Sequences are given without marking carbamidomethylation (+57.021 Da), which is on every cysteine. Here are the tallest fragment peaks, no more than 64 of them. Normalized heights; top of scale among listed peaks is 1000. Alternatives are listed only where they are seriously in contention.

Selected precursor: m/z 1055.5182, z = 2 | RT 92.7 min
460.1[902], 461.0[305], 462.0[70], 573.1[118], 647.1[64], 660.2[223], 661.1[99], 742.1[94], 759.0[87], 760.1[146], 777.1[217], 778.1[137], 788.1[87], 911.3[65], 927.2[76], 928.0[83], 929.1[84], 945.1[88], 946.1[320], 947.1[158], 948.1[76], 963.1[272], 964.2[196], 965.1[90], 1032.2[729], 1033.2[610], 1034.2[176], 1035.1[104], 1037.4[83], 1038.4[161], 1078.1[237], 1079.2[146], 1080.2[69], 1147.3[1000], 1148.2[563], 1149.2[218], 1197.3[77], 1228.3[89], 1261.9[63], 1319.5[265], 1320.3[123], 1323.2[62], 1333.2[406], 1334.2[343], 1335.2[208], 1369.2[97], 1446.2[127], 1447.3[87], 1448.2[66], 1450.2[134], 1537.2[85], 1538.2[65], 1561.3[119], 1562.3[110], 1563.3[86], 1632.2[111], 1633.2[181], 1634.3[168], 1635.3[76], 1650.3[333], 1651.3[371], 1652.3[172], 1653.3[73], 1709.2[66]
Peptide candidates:
1) SSNLFDLWDPFQSLPSTR | high
Molecular formula: C96H140N24O30
Calculated monoisotopic mass: 2109.0167 Da
Error: +2.4 ppm
Intensity explained: 69%
Bond coverage: 8 of 17
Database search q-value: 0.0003
Fragment matches: y4 at 460.1, y4 iso1 at 461.0, y5 at 573.1, b6-NH3 at 647.1, y6 at 660.2, y6 iso1 at 661.1, b7-H2O at 759.0, b7-NH3 at 760.1, b7 at 777.1, b7 iso1 at 778.1, y7 at 788.1, y15²⁺ at 911.3, b8-H2O at 945.1, b8-NH3 at 946.1, b8-NH3 iso1 at 947.1, b8 at 963.1, b8 iso1 at 964.2, y9 at 1032.2, y9 iso1 at 1033.2, b9 at 1078.1, b9 iso1 at 1079.2, y10 at 1147.3, y10 iso1 at 1148.2, y11 at 1333.2, y11 iso1 at 1334.2, b12 at 1450.2, b13 at 1537.2, b13 iso1 at 1538.2, b14 at 1650.3, b14 iso1 at 1651.3

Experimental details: The peptides result from digestion with trypsin. Fragmentation type: CID. Low-resolution MS/MS; allow 0.5 m/z on fragment masses.